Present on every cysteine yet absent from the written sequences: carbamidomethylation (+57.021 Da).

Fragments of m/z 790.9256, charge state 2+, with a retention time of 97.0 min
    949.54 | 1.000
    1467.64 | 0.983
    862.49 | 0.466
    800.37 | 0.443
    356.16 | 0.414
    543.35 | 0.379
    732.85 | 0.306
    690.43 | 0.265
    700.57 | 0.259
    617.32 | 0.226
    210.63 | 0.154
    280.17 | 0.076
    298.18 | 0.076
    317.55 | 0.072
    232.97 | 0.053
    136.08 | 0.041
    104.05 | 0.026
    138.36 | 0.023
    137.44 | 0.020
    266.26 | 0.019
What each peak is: 543.35 y5, 690.43 y6, 949.54 y9, 356.16 b3, 280.17 internal PVT-H2O, 298.18 internal PVT, 104.05 M immonium, 136.08 Y immonium
Candidates, best first:
#1 [Gln->pyro-Glu]-QIMLYSATFPVTVK - 0.90
Mods: cyclisation to pyroglutamate on the N-terminus; Elemental formula: C75H117N15O20S; Calculated monoisotopic mass: 1579.8320 Da; Precursor mass error: +2.9 ppm; Intensity explained: 43%; Bond coverage: 4 of 13; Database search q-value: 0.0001; From protein: RNA helicase (CHLRE_04g223850v5, A8IT25); Residues: 206-219; Organism: Chlamydomonas reinhardtii; Residues the ladder does not order: Q1-M3, L4-Y5, S6-T8, P10-K14

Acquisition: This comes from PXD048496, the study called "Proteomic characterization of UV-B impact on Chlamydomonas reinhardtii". organism=Chlamydomonas reinhardtii. Experimental condition: material: cells, membrane-enriched pellet; treatment: control (UV-B blocked); time: 16 h; medium: High Salt Medium. Digestion: trypsin. The mass spectrometer used for acquisition was Q Exactive HF.